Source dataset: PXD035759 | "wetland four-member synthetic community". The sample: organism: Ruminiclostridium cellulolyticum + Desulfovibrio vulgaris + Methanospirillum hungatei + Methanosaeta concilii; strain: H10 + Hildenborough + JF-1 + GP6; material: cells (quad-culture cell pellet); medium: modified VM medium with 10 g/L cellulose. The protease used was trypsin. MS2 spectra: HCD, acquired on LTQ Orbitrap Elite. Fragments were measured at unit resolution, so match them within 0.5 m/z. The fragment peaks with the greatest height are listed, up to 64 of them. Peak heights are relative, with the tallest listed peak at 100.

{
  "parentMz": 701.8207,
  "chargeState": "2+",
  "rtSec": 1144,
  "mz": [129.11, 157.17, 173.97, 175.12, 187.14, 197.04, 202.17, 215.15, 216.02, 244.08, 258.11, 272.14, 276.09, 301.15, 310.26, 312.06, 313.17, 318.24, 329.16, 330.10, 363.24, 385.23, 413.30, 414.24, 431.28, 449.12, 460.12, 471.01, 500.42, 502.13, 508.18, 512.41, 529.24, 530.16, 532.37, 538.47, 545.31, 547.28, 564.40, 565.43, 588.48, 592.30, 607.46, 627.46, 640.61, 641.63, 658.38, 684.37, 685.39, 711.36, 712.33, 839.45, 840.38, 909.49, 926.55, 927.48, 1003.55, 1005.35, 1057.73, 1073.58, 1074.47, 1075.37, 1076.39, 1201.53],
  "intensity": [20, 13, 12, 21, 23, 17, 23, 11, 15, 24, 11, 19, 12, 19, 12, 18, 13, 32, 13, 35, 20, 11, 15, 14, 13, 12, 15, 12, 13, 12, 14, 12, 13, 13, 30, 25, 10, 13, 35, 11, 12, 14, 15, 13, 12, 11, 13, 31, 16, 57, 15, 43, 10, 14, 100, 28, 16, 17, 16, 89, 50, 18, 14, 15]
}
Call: NSQFSQFNSSTR, 0.99
Monoisotopic mass: 1401.6273 Da
Precursor mass error: -0.3 ppm
Taxon: Ruminiclostridium cellulolyticum
Stretches of unproven order: N1-S2, F7-S9, S10-T11
Peak annotations: {"157.17": "y_1-H2O", "175.12": "y_1", "202.17": "b_2", "330.10": "b_3", "363.24": "y_3", "547.28": "b_5-NH3 or y_5-NH3", "564.40": "y_5 or b_5", "711.36": "y_6", "712.33": "y_6 isotope", "839.45": "y_7", "840.38": "y_7 isotope", "909.49": "y_8-NH3", "926.55": "y_8", "927.48": "y_8 isotope", "1073.58": "y_9", "1074.47": "y_9 isotope", "1201.53": "y_10"}